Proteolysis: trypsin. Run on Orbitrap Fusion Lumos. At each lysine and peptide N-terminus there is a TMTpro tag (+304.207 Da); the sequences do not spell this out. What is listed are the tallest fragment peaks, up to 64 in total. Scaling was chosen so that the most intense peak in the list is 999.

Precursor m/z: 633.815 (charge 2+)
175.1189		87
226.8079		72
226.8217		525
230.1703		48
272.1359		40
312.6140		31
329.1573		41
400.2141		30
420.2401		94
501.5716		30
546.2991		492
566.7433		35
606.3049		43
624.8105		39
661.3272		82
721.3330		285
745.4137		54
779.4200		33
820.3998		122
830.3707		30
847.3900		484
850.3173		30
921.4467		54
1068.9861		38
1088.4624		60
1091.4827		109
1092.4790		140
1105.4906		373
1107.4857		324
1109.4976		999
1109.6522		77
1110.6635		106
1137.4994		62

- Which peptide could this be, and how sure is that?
  N[Deamidated]GEDVTGNR (99%)

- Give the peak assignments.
    546.2991 y5+
  847.3900 y8+
  721.3330 b4+
  820.3998 b5+
  420.2401 b1+
  175.1189 y1+
  661.3272 y6+
  921.4467 b6+
  606.3049 b3+
  329.1573 y3-NH3+
  272.1359 y2-NH3+
  624.8105 parent-H2O++
  830.3707 y8-NH3+

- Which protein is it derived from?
  Protein RecA (recA, P62212), residues 243 to 251.

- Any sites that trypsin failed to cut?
  Count: 0.

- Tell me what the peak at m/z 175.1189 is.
  The ion y1+ accounts for m/z 175.1189: the last residue (R), charge 1+.

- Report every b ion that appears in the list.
  b1, b3, b4, b5 and b6.